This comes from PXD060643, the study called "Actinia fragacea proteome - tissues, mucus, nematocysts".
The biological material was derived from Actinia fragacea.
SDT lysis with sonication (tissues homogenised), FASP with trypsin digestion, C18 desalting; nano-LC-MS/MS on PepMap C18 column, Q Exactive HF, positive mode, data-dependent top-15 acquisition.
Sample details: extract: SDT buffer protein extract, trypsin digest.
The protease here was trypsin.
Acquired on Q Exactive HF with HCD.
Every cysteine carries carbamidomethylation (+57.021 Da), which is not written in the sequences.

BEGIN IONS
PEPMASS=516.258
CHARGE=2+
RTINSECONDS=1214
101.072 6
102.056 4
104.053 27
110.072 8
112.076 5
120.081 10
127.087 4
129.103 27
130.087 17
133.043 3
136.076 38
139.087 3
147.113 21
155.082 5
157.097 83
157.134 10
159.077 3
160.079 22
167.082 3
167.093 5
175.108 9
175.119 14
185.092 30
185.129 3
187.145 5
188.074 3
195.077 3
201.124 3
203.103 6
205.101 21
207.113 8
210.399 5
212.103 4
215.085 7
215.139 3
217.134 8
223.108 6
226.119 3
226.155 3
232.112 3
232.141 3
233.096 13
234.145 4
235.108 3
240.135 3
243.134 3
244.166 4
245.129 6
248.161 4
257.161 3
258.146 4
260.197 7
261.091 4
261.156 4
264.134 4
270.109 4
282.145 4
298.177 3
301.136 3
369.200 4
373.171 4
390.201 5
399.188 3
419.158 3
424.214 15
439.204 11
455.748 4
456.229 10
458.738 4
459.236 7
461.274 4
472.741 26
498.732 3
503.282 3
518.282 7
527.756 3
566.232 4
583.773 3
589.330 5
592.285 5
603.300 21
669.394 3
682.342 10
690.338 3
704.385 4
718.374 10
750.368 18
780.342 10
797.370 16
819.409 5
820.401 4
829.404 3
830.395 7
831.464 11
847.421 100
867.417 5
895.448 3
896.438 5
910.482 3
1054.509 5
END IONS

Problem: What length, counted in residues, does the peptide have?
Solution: 9 amino acid residues.

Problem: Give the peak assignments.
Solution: 175.119 is y1 +R | 232.141 is y2 +G | 369.200 is y3 +H | 456.229 is y4 +S | 603.300 is y5 +F | 750.368 is y6 +F | 847.421 is y7 +P | 424.214 is y7²⁺ | 472.741 is y8²⁺ +P | 185.092 is b2 +SP | 282.145 is b3 +P | 439.204 is y4-NH3 | 829.404 is y7-H2O | 830.395 is y7-NH3 | 167.082 is b2-H2O | 264.134 is b3-H2O | 157.097 is a2 | 207.113 is int FS-CO | 217.134 is int PF-CO | 235.108 is int FS | 245.129 is int PF | 110.072 is Imm-H | 120.081 is Imm-F

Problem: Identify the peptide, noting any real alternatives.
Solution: {"SPPFFSHGR": 0.99}

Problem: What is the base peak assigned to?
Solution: The ion y7 accounts for m/z 847.421: the last 7 residues (PFFSHGR), charge 1+.

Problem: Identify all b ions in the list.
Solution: b2 and b3.